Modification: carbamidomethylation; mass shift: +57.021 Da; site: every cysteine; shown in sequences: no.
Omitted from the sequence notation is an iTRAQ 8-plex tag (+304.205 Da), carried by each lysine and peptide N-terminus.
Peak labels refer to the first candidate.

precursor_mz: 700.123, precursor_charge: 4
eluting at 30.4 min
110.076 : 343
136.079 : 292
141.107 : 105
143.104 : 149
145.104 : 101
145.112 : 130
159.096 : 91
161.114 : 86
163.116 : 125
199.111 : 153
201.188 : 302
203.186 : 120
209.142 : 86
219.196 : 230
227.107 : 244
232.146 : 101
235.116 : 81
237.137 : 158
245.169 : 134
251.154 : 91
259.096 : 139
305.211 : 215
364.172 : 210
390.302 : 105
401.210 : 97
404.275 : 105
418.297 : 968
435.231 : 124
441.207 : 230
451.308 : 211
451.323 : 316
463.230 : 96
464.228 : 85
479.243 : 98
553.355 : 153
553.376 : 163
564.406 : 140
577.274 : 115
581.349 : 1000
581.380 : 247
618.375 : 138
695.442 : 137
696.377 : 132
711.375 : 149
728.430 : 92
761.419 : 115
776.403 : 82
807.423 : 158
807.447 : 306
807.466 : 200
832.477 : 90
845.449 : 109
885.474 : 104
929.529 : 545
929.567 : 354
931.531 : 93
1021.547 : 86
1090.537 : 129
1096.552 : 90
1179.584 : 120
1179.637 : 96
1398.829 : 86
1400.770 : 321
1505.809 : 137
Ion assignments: 451.323 y1, 564.406 y2, 695.442 y3, 929.567 y5, 1505.809 y10, 418.297 b1, 581.349 b2, 807.447 b4, 1021.547 b6, 1179.637 b8, 390.302 a1, 553.355 a2, 463.230 int(PEHV), 479.243 int(PHML), 305.211 whole tag
Assignment: LYPEVDSALNPEHVPHMLK
Chance of being right: 99%
PTMs: only the fixed ones | Chemical formula: C113[13C]14H201N31[15N]2O35S | Calculated mass: 2796.5094 Da | Residues the ladder does not order: P3-E4, V5-D6, S7-A8, N10-V14, P15-H16

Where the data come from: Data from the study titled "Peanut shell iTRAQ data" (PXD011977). The material is from Arachis hypogaea. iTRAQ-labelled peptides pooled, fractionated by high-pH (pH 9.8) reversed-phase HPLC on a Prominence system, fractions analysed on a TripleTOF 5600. The sample: run type: fraction series; material: shell; extract: high-pH reversed-phase peptide fraction; itraq channels: mixed treatment conditions. Digest: trypsin. Recorded on TripleTOF 5600.